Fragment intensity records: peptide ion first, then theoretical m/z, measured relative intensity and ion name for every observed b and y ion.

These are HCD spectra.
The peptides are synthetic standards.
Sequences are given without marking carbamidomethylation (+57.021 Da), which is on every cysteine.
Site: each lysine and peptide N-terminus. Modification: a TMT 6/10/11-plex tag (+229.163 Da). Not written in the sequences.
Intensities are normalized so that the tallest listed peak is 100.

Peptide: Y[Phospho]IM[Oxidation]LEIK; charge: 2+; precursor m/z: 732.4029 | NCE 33
(376.276, 100.0%) (y1);(473.200, 73.0%) (b1);(489.360, 67.0%) (y2);(586.284, 37.0%) (b2);(618.402, 36.0%) (y3);
(731.486, 30.0%) (y4);(846.403, 7.0%) (b4);(878.522, 12.0%) (y5);(975.446, 20.0%) (b5);(991.606, 10.0%) (y6);
(1088.530, 16.0%) (b6)

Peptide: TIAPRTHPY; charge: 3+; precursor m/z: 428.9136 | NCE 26
(279.134, 35.0%) (y2);(384.750, 1.0%) (b5^2);(435.274, 2.0%) (b6^2);(444.302, 2.0%) (b2);(503.803, 100.0%) (b7^2);
(515.339, 2.0%) (b3)

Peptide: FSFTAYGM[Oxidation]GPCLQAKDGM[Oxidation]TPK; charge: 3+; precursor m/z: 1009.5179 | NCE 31
(376.276, 40.0%) (y1);(377.239, 40.0%) (b1);(464.271, 20.0%) (b2);(473.328, 100.0%) (y2);(611.339, 40.0%) (b3);
(661.381, 20.0%) (y8^2);(712.387, 40.0%) (b4);(778.433, 60.0%) (y5);(783.424, 60.0%) (b5);(893.460, 20.0%) (y6);
(910.494, 20.0%) (y12^2);(939.005, 40.0%) (y13^2);(946.487, 60.0%) (b6);(1003.509, 100.0%) (b7);(1041.033, 20.0%) (y15^2);
(1067.547, 40.0%) (b15^2);(1122.565, 20.0%) (y16^2);(1125.060, 100.0%) (b16^2);(1150.544, 20.0%) (b8)

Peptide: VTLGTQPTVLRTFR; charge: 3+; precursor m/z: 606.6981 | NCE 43
(175.119, 100.0%) (y1);(290.172, 2.0%) (y4^2);(322.187, 18.0%) (y2);(329.239, 67.0%) (b1);(346.714, 3.0%) (y5^2);
(396.248, 3.0%) (y6^2);(423.235, 28.0%) (y3);(430.286, 92.0%) (b2);(495.298, 26.0%) (y8^2);(543.370, 52.0%) (b3);
(559.327, 5.0%) (y9^2);(600.392, 100.0%) (b4);(609.851, 3.0%) (y10^2);(638.362, 13.0%) (y11^2);(692.420, 6.0%) (y5);
(694.904, 7.0%) (y12^2);(698.430, 4.0%) (b11^2);(701.440, 33.0%) (b5);(745.428, 21.0%) (y13^2);(822.488, 8.0%) (b13^2);
(829.498, 15.0%) (b6);(892.536, 3.0%) (y7);(989.589, 13.0%) (y8);(1275.717, 3.0%) (y11)

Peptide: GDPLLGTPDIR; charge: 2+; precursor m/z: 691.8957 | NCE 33
(175.119, 10.0%) (y1);(287.192, 2.0%) (b1);(288.203, 100.0%) (y2);(402.219, 55.0%) (b2);(500.283, 2.0%) (y4);
(601.330, 7.0%) (y5);(612.355, 5.0%) (b4);(658.352, 2.0%) (y6);(725.440, 7.0%) (b5);(771.436, 1.0%) (y7);
(782.461, 3.0%) (b6);(883.509, 5.0%) (b7);(884.520, 2.0%) (y8);(981.573, 18.0%) (y9);(1095.588, 19.0%) (b9);
(1096.600, 9.0%) (y10)

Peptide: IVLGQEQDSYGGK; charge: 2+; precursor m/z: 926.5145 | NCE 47
(343.254, 100.0%) (b1);(376.276, 9.0%) (y1);(433.297, 9.0%) (y2);(442.323, 48.0%) (b2);(490.319, 16.0%) (y3);
(555.407, 13.0%) (b3);(612.428, 9.0%) (b4);(653.382, 5.0%) (y4);(855.441, 2.0%) (y6);(869.529, 1.0%) (b6);
(1112.615, 1.0%) (b8)

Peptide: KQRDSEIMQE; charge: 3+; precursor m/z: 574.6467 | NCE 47
(148.060, 26.0%) (y1);(276.119, 3.0%) (y2);(294.218, 4.0%) (b1^2);(436.298, 8.0%) (b3^2);(493.811, 28.0%) (b4^2);
(537.327, 18.0%) (b5^2);(587.428, 4.0%) (b1);(601.848, 100.0%) (b6^2);(658.390, 10.0%) (b7^2);(715.487, 1.0%) (b2);
(723.911, 1.0%) (b8^2);(1202.689, 4.0%) (b6)

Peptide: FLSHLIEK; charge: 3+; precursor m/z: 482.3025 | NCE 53
(376.276, 17.0%) (y1);(377.239, 100.0%) (b1);(490.323, 59.0%) (b2);(505.318, 17.0%) (y2);(577.355, 39.0%) (b3);
(618.402, 6.0%) (y3)

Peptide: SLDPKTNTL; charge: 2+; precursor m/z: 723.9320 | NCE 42
(233.150, 1.0%) (y2);(317.202, 27.0%) (b1);(430.286, 12.0%) (b2);(500.316, 6.0%) (b5^2);(545.313, 100.0%) (b3);
(550.839, 2.0%) (b6^2);(607.861, 6.0%) (b7^2);(658.385, 3.0%) (b8^2);(805.498, 3.0%) (y5);(902.551, 37.0%) (y6);
(1017.578, 2.0%) (y7);(1130.662, 1.0%) (y8)

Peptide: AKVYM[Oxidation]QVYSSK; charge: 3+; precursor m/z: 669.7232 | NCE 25
(301.207, 3.0%) (b1);(329.736, 3.0%) (b2^2);(376.276, 10.0%) (y1);(379.270, 9.0%) (b3^2);(460.802, 18.0%) (b4^2);
(463.308, 18.0%) (y2);(534.320, 13.0%) (b5^2);(550.340, 36.0%) (y3);(598.349, 33.0%) (b6^2);(647.883, 100.0%) (b7^2);
(713.403, 81.0%) (y4);(729.415, 27.0%) (b8^2);(757.534, 5.0%) (b3);(772.931, 11.0%) (b9^2);(812.472, 14.0%) (y5);
(816.447, 4.0%) (b10^2);(920.597, 4.0%) (b4);(940.530, 7.0%) (y6);(1087.566, 3.0%) (y7)

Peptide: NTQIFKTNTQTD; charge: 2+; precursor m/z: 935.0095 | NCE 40
(134.045, 5.0%) (y1);(235.092, 4.0%) (y2);(344.213, 61.0%) (b1);(445.261, 43.0%) (b2);(573.319, 100.0%) (b3);
(595.869, 19.0%) (b6^2);(646.392, 10.0%) (b7^2);(686.403, 58.0%) (b4);(703.414, 23.0%) (b8^2);(753.938, 7.0%) (b9^2);
(817.967, 8.0%) (b10^2);(833.472, 29.0%) (b5);(1036.547, 9.0%) (y7);(1183.616, 5.0%) (y8)

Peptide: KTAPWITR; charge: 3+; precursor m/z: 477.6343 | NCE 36
(175.119, 82.0%) (y1);(276.167, 8.0%) (y2);(294.218, 15.0%) (b1^2);(336.695, 8.0%) (y5^2);(344.742, 37.0%) (b2^2);
(380.260, 82.0%) (b3^2);(389.251, 8.0%) (y3);(428.786, 19.0%) (b4^2);(521.826, 100.0%) (b5^2);(575.330, 11.0%) (y4);
(578.368, 30.0%) (b6^2);(628.892, 20.0%) (b7^2);(672.383, 52.0%) (y5);(688.476, 4.0%) (b2);(743.420, 13.0%) (y6);
(759.513, 8.0%) (b3);(844.468, 20.0%) (y7);(1042.645, 4.0%) (b5)